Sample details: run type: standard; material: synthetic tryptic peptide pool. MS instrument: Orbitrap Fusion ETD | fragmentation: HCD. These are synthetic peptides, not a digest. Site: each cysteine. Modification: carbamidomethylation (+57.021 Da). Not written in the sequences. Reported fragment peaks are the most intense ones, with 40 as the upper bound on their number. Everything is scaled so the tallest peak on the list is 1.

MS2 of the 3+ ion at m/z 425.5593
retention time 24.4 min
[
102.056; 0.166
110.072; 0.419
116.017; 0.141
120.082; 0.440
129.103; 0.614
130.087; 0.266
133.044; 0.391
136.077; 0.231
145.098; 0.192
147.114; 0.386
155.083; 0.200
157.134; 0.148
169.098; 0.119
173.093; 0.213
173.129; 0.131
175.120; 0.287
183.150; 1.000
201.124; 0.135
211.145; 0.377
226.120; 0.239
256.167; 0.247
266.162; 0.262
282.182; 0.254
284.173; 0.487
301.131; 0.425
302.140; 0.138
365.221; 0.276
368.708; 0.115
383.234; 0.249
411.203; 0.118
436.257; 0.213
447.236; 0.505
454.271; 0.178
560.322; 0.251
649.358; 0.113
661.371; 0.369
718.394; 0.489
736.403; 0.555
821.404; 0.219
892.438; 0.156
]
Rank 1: PIATACTIYHK
Assignment confidence: 0.99
Lower-ranked matches: none close
Chemical formula: C57H91N15O16S
Monoisotopic mass: 1273.6489 Da
Precursor mass error: +5.6 ppm
Explained intensity: 72%
Backbone bonds with an ion: 9 of 10
Precursor neutral mass: 1273.656 Da
Cleavage: one end was not made by the enzyme
Order not fixed by the main ion series: P1-I2
Ion assignments:
[
102.056; 0.166 = none
110.072; 0.419 = immonium H
116.017; 0.141 = none
120.082; 0.440 = none
129.103; 0.614 = y1-H2O
130.087; 0.266 = y1-NH3
133.044; 0.391 = immonium C(cam)
136.077; 0.231 = immonium Y
145.098; 0.192 = int(AT-CO)
147.114; 0.386 = y1
155.083; 0.200 = int(AT-H2O)
157.134; 0.148 = none
169.098; 0.119 = none
173.093; 0.213 = int(AT)
173.129; 0.131 = none
175.120; 0.287 = none
183.150; 1.000 = a2
201.124; 0.135 = none
211.145; 0.377 = b2
226.120; 0.239 = none
256.167; 0.247 = none
266.162; 0.262 = y2-H2O
282.182; 0.254 = b3
284.173; 0.487 = y2
301.131; 0.425 = int(YH)
302.140; 0.138 = int(YH) 13C
365.221; 0.276 = b4-H2O
368.708; 0.115 = none
383.234; 0.249 = b4
411.203; 0.118 = y6++
436.257; 0.213 = b5-H2O
447.236; 0.505 = y3
454.271; 0.178 = b5
560.322; 0.251 = y4
649.358; 0.113 = none
661.371; 0.369 = y5
718.394; 0.489 = none
736.403; 0.555 = none
821.404; 0.219 = y6
892.438; 0.156 = y7
]